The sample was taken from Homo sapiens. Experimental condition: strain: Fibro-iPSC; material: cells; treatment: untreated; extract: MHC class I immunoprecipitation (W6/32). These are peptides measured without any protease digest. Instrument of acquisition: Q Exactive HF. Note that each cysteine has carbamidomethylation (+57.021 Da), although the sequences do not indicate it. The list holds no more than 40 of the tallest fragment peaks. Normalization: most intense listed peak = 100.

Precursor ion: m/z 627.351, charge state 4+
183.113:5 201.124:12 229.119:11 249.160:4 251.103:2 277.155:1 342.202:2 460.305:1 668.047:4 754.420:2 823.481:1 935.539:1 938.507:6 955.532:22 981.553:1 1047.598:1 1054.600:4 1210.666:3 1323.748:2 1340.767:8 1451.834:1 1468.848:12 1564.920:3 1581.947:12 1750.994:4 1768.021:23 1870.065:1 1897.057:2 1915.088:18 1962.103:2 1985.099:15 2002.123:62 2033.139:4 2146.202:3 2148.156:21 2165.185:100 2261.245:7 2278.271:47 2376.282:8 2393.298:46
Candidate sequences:
#1 LDIYSFWLKSAKVPERKLQAN 99%
Mods: none
Bonds covered: 11 of 20
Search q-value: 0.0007
Measured neutral mass: 2505.375 Da
Assigned peaks:
a2: 201.12
b2: 229.12
internal IY-CO: 249.16
internal YS: 251.10
internal IY: 277.16
b3: 342.20
y17^3: 668.05
y8-NH3: 938.51
y8: 955.53
y9: 1054.60
y12-NH3: 1323.75
y12: 1340.77
y13-NH3: 1451.83
y13: 1468.85
y14-NH3: 1564.92
y14: 1581.95
y15-NH3: 1750.99
y15: 1768.02
y16: 1915.09
y17-NH3: 1985.10
y17: 2002.12
y18-NH3: 2148.16
y18: 2165.19
y19-NH3: 2261.25
y19: 2278.27
y20-NH3: 2376.28
y20: 2393.30